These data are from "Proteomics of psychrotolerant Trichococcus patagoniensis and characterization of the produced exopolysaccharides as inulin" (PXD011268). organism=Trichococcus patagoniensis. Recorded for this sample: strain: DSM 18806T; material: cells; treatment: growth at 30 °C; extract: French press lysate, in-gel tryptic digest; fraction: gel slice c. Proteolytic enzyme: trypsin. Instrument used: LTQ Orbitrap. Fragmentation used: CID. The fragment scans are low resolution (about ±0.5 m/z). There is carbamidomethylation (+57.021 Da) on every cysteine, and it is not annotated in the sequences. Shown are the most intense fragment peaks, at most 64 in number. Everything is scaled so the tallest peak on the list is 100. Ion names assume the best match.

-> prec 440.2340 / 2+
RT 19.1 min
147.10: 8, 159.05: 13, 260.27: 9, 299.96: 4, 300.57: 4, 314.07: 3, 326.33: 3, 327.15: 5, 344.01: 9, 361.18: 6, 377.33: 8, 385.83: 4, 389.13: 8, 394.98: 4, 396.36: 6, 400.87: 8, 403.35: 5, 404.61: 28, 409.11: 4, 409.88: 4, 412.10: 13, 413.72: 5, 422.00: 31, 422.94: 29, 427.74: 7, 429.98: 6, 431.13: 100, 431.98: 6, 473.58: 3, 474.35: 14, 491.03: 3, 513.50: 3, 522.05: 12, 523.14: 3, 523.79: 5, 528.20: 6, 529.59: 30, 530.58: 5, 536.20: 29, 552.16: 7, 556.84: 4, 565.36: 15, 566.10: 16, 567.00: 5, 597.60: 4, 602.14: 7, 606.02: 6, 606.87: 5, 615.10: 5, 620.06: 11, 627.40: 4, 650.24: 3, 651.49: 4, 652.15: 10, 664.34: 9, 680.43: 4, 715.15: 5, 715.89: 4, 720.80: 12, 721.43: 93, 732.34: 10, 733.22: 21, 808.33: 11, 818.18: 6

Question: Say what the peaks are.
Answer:
y1 +K	147.10
y2 +I	260.27
y3 +E	389.13
y4 +F	536.20
y5 +Q	664.34
y6 +G	721.43
y7 +S	808.33
y7++	404.61
b2 +AS	159.05
b4 +GQ	344.01
b5 +F	491.03
b6 +E	620.06
b7 +I	733.22
b6-H2O	602.14
prec-H2O++	431.13

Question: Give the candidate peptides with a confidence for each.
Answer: ASGQFEIK [very strong]

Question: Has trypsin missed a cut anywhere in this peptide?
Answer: No, none.

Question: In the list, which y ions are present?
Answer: y1, y2, y3, y4, y5, y6 and y7.

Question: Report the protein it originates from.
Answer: Putative dehydrogenase (C8U37_11045, A0A2T5IJY0), residues 22 to 29.